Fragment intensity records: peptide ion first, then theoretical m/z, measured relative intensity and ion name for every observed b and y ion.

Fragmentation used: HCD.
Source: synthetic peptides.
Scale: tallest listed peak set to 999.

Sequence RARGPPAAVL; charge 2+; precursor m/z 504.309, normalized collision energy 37
132.102 [271] [y1]
228.146 [34] [b2]
231.170 [229] [y2]
318.190 [110] [b6^2]
353.709 [422] [b7^2]
384.247 [105] [b3]
389.228 [999] [b8^2]
438.762 [396] [b9^2]
441.268 [72] [b4]
470.297 [47] [y5]
567.350 [267] [y6]
706.411 [99] [b7]
777.448 [271] [b8]
851.510 [85] [y9]

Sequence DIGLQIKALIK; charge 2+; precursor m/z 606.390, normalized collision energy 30
147.113 [331] [y1]
229.118 [236] [b2]
260.197 [163] [y2]
286.140 [478] [b3]
373.281 [40] [y3]
399.224 [109] [b4]
407.281 [59] [y7^2]
420.253 [34] [b8^2]
444.318 [117] [y4]
463.823 [147] [y8^2]
476.795 [8] [b9^2]
492.334 [999] [y9^2]
527.282 [93] [b5]
548.876 [418] [y10^2]
572.413 [196] [y5]
640.366 [87] [b6]
685.497 [284] [y6]
768.461 [18] [b7]
813.556 [431] [y7]
839.499 [151] [b8]
926.640 [72] [y8]
952.583 [263] [b9]
983.661 [586] [y9]
1065.667 [115] [b10]

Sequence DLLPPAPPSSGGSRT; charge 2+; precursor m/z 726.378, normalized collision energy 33
120.066 [4] [y1]
229.118 [79] [b2]
342.202 [14] [b3]
363.199 [10] [y3]
374.683 [8] [y8^2]
420.220 [2] [y4]
423.209 [217] [y9^2]
439.255 [6] [b4]
458.728 [10] [y10^2]
477.242 [4] [y5]
507.254 [51] [y11^2]
555.781 [999] [y12^2]
564.274 [5] [y6]
607.345 [5] [b6]
612.323 [2] [y13^2]
651.306 [6] [y7]
748.358 [38] [y8]
845.411 [153] [y9]
916.448 [38] [y10]
1013.501 [103] [y11]
1110.554 [130] [y12]
1223.638 [2] [y13]

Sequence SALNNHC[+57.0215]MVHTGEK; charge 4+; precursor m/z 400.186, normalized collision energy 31
147.113 [548] [y1]
159.076 [737] [b2]
276.155 [89] [y2]
286.145 [209] [y5^2]
333.177 [462] [y3]
335.680 [43] [y6^2]
366.832 [53] [y9^3]
386.203 [23] [b4]
404.846 [111] [y10^3]
434.225 [999] [y4]
442.861 [327] [y11^3]
480.555 [456] [y12^3]
481.215 [322] [y8^2]
504.234 [143] [y13^3]
549.745 [664] [y9^2]
571.283 [824] [y5]
606.766 [350] [y10^2]
633.279 [33] [b11^2]
663.788 [623] [y11^2]
670.352 [307] [y6]
720.330 [88] [y12^2]
801.392 [238] [y7]
961.423 [398] [y8]
1098.482 [35] [y9]